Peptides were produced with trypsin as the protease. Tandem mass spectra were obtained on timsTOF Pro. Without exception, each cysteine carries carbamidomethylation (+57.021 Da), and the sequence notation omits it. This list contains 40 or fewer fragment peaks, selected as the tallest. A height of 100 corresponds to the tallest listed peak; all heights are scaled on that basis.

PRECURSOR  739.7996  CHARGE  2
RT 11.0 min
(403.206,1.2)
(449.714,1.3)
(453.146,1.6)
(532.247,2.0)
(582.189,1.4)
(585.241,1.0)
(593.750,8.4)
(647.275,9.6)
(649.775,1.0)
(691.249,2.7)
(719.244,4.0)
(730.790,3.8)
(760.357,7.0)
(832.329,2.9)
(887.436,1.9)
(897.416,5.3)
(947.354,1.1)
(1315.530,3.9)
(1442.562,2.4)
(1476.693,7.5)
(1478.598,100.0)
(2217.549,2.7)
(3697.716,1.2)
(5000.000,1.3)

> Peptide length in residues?
Its length is 11 residues.

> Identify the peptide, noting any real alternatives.
#1 YECEHIDENNR (confidence 99%)

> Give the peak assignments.
403.206: y(3), 453.146: b(3), 532.247: y(4), 582.189: b(4), 585.241: y(9)-NH3^2, 593.750: y(9)^2, 647.275: y(5), 691.249: a(5), 719.244: b(5), 730.790: precursor-H2O^2, 760.357: y(6), 832.329: b(6), 897.416: y(7), 947.354: b(7), 1315.530: y(10), 1478.598: precursor